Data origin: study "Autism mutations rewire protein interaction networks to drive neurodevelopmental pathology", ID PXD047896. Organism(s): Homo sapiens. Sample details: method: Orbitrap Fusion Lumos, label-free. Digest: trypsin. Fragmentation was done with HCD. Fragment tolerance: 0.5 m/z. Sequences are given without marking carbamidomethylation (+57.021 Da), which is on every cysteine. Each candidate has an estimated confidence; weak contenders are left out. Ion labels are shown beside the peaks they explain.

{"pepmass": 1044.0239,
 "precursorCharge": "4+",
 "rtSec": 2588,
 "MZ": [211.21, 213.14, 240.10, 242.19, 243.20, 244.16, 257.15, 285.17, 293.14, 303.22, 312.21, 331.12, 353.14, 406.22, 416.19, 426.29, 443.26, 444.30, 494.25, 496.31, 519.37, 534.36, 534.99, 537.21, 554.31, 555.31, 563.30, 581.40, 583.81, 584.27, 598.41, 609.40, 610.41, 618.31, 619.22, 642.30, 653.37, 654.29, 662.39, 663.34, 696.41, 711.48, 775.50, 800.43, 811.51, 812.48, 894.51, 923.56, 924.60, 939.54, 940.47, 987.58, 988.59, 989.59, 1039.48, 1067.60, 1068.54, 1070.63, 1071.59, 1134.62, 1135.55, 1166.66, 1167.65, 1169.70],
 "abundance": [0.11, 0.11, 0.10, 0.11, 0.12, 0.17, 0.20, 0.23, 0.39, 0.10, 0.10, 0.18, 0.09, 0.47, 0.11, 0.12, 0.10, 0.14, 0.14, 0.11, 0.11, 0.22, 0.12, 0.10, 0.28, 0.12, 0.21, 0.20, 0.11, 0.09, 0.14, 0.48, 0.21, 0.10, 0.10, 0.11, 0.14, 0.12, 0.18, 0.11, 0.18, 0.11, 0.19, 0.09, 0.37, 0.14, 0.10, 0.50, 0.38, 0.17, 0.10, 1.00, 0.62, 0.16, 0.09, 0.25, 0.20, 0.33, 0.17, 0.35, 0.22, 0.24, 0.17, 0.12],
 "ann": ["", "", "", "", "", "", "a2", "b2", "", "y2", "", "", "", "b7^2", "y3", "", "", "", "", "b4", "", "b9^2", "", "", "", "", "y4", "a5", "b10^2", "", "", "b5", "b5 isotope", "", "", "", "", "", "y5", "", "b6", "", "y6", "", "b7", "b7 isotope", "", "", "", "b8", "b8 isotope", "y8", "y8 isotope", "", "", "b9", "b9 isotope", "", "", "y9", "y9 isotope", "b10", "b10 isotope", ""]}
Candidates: {"RQPNISDQQVSALSYSDQIQQPLTNQVM(+15.99)PDIVM(+15.99)LQR": "90%"}
Modified residues: oxidation on M28 and oxidation on M33; Elemental formula: C176H290N52O61S2; Monoisotopic mass: 4172.0630 Da; Error: +0.8 ppm; Intensity explained: 55%; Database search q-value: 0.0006; Protein match: Dual specificity tyrosine-phosphorylation-regulated kinase 1A (DYRK1A, Q13627); Order taken from the database: R1-Q2, P3-N4, S11-V27, P29-D30, Q35-R36